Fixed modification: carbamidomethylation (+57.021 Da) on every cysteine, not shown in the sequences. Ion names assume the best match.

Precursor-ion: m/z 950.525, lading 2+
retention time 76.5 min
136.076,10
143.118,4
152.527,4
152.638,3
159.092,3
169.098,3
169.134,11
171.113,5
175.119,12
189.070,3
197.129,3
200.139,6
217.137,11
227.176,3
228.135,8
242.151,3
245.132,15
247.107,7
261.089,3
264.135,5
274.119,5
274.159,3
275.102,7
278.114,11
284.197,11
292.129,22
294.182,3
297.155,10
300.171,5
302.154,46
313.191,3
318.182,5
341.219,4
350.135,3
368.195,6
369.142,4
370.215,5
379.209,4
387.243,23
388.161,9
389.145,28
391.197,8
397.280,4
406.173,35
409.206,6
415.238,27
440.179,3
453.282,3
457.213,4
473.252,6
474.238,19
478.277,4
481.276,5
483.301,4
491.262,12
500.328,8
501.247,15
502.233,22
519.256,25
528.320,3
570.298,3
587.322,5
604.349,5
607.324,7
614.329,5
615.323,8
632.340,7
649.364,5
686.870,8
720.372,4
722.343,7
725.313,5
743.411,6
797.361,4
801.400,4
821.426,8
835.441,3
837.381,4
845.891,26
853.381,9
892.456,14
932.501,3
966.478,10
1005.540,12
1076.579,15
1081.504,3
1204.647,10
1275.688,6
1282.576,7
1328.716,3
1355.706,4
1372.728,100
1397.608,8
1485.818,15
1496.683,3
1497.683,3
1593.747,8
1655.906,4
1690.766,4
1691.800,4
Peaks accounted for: 175.119 -> y1, 217.137 -> a2, 245.132 -> b2, 274.159 -> a3, 284.197 -> internal-GIL, 297.155 -> internal-PAQ, 302.154 -> b3, 368.195 -> internal-PAQA, 387.243 -> a4, 415.238 -> b4, 481.276 -> internal-PAQAL, 500.328 -> a5, 528.320 -> b5, 686.870 -> y13(2+), 720.372 -> y6, 743.411 -> y14(2+), 821.426 -> y7, 892.456 -> y8, 1005.540 -> y9, 1076.579 -> y10, 1204.647 -> y11, 1275.688 -> y12, 1355.706 -> y13-17, 1372.728 -> y13, 1485.818 -> y14, 1655.906 -> y16
Plausible peptides:
1. LMGILPAQALATTVMVDR (confidence 99%)
Modifications: none
Formula: C83H146N22O24S2
Calculated monoisotopic mass: 1899.0322 Da
Backbone bonds with an ion: 12 of 17
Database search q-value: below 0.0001

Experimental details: Digestion of the proteins employed trypsin. Fragment ions were generated by HCD.